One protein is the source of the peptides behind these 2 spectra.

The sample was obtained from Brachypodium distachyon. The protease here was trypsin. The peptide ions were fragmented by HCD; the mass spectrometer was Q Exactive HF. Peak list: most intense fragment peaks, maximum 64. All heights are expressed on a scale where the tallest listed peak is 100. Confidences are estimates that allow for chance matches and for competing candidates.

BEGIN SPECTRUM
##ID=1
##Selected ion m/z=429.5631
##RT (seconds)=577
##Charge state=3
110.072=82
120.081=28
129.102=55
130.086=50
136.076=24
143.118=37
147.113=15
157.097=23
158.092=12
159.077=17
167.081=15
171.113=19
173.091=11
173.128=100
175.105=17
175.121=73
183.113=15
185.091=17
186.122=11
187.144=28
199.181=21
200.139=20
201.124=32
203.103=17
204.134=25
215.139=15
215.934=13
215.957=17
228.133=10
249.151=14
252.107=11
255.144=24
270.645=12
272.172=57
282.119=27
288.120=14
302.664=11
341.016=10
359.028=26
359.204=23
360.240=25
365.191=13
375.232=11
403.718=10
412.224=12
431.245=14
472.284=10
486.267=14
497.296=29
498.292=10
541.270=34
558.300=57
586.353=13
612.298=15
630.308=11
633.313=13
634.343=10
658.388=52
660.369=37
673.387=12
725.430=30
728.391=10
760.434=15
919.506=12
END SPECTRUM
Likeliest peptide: TGEVTAAVQASPR (99%)
Ions assigned: 158.092 [y1-NH3], 159.077 [b2], 175.121 [y1], 255.144 [y2-NH3], 270.645 [y5-H2O 2+], 272.172 [y2], 288.120 [b3], 359.204 [y3], 412.224 [y4-H2O], 541.270 [b6-H2O], 558.300 [y5], 612.298 [b7-H2O], 630.308 [b7]

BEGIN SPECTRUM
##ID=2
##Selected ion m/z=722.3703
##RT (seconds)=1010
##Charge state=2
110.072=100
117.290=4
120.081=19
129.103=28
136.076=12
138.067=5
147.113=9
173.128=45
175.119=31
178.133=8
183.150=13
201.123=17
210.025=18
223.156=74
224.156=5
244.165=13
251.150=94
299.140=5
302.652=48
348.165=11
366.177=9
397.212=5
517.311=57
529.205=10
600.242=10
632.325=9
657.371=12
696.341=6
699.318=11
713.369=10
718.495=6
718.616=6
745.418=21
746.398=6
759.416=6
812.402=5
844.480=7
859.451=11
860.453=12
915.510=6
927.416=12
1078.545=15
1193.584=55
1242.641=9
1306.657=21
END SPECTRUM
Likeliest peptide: HLDM(+31.99)AVLDGSVVR (90%)
Ions assigned: 110.072 [imm(H)], 175.119 [y1], 223.156 [a2], 224.156 [a2 isotope], 251.150 [b2], 348.165 [b3-H2O], 366.177 [b3], 517.311 [y5], 529.205 [b4], 600.242 [b5], 632.325 [y6], 699.318 [b6], 713.369 [precursor-H2O 2+], 745.418 [y7], 812.402 [b7], 844.480 [y8], 915.510 [y9], 927.416 [b8], 1078.545 [y10], 1193.584 [y11], 1306.657 [y12]

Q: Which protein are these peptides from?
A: Uncharacterized protein (LOC100827723, I1IQE0).

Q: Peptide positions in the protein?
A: HLDMAVLDGSVVR (181-193), TGEVTAAVQASPR (196-208).

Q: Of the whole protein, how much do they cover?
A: 26 of 221 residues (12%).